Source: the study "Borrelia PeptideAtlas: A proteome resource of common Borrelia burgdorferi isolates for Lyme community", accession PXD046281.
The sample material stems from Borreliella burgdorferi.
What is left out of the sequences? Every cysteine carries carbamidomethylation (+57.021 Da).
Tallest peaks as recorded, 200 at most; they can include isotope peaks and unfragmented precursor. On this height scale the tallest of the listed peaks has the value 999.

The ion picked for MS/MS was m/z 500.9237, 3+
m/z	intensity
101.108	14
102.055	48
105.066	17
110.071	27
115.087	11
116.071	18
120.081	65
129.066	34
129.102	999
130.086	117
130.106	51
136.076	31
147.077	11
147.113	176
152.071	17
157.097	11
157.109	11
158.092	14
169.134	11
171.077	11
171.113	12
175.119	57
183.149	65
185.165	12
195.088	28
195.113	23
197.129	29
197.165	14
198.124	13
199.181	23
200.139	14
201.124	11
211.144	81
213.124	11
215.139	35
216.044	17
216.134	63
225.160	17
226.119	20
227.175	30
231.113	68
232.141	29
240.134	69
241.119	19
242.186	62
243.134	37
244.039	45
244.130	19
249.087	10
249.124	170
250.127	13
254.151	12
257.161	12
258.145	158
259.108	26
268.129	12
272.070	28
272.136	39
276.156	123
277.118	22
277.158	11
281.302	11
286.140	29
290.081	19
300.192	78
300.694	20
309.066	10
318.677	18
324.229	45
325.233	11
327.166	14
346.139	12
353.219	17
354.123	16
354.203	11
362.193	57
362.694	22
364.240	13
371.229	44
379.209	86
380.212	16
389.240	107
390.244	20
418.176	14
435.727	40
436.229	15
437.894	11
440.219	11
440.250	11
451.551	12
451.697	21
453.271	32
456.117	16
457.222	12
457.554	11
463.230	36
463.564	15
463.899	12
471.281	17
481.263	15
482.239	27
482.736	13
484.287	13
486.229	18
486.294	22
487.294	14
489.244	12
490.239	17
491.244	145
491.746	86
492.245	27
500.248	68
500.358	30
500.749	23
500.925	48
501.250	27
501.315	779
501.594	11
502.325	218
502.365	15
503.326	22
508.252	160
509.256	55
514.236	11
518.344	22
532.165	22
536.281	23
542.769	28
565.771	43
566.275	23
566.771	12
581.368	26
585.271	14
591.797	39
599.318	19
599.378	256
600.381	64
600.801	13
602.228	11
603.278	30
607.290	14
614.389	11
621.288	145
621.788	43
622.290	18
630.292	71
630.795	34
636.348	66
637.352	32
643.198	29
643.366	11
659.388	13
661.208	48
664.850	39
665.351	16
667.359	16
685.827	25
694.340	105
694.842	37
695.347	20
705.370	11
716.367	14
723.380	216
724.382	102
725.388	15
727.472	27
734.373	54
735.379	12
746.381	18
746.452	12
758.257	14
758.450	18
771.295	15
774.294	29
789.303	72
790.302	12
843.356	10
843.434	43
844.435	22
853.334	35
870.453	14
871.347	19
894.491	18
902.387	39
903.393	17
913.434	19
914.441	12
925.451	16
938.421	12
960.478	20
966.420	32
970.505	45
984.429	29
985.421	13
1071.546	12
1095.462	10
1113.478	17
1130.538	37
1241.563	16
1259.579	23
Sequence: not identified
Measured neutral mass: 1499.749 Da